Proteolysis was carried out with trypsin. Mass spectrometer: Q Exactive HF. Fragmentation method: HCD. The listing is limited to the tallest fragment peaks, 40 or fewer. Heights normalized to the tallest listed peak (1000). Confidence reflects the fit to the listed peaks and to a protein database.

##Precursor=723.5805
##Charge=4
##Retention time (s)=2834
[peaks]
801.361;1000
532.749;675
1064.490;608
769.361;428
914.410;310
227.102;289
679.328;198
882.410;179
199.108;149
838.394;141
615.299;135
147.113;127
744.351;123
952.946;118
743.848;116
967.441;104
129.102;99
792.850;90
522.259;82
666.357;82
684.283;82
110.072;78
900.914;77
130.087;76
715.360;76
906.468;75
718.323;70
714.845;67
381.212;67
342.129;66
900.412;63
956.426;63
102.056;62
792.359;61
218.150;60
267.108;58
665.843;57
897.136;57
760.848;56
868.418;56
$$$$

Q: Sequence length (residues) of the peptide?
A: Peptide length = 23 residues.

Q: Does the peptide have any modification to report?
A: Yes, it bears oxidation on M7.

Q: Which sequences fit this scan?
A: RQREPTM(+15.99)QWQEDPEPEDENVYAK
Est. probability: 0.99

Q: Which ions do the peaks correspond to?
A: 102.056 (immonium E), 129.102 (y1-H2O), 130.087 (y1-NH3), 147.113 (y1), 199.108 (internal-PT), 218.150 (y2), 227.102 (internal-EP), 342.129 (internal-EDP), 381.212 (y3), 522.259 (b8++), 532.749 (y9++), 615.299 (b9++), 679.328 (b10++), 684.283 (internal-PEDENV), 743.848 (b11++), 744.351 (b11++ M+1), 792.359 (b12-H2O++), 792.850 (b12-NH3++), 801.361 (b12++), 838.394 (y7), 914.410 (b14++), 967.441 (y8), 1064.490 (y9)

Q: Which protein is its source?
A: NADH dehydrogenase [ubiquinone] 1 beta subcomplex subunit 11, mitochondrial (Ndufb11, O09111), residues 45 to 67.